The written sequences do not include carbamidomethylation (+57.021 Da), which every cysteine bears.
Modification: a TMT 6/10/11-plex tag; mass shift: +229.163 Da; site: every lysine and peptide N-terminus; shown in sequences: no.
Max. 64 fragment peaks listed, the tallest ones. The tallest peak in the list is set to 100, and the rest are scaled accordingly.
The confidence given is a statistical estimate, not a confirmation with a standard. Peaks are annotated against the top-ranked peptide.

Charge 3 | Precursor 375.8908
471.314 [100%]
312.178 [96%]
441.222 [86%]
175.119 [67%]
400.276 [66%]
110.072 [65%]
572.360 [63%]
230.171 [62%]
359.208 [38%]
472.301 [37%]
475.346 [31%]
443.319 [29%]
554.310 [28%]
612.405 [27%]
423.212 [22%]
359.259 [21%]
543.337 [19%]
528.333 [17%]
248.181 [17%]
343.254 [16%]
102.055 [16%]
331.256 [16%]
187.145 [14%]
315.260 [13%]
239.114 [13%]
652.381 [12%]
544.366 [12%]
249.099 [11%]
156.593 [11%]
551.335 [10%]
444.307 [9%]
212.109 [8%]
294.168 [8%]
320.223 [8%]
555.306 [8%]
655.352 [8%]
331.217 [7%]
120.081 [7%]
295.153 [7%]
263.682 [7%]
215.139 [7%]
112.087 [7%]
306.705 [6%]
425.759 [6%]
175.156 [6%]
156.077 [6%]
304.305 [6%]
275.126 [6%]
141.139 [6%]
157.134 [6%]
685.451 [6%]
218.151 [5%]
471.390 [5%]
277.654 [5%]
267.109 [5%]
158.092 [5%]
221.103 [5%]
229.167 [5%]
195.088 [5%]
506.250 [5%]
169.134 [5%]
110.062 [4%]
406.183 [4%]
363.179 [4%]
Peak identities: y1 (175.119) | y2 (312.178) | y2++ (156.593) | y3 (441.222) | y4 (554.310) | y4++ (277.654) | y5 (655.352) | b1 (343.254) | b2 (400.276) | b3 (471.314) | b4 (572.360) | b5 (685.451) | y1-NH3 (158.092) | y2-H2O (294.168) | y2-NH3 (295.153) | y3-H2O (423.212) | y3-H2O++ (212.109) | a1 (315.260) | a3 (443.319) | a4 (544.366) | int(TL-CO) (187.145) | int(TL) (215.139) | int(EH-CO) (239.114) | int(EH-H2O) (249.099) | int(EH) (267.109) | imm E (102.055) | imm H (110.072) | imm R-NH3 (112.087) | whole tag (230.171)
Ranking:
#1 LGATLEHR (confidence 99%)
Mods: only the fixed ones
Calculated mass: 1124.6505 Da
Precursor error: +0.1 ppm
Intensity explained: 69%
Bond coverage: 7 of 7
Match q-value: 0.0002
Taxon: Rattus norvegicus
Precursor neutral mass: 1124.651 Da
Order taken from the database: none

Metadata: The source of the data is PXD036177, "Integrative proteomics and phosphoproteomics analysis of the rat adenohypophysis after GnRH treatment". organism=Rattus norvegicus. The sample: material: adenohypophysis; multiplexed conditions: negative control and GnRH (gonadorelin) treated. Digestion protease: trypsin. Fragmentation: HCD; instrument: Q Exactive HF.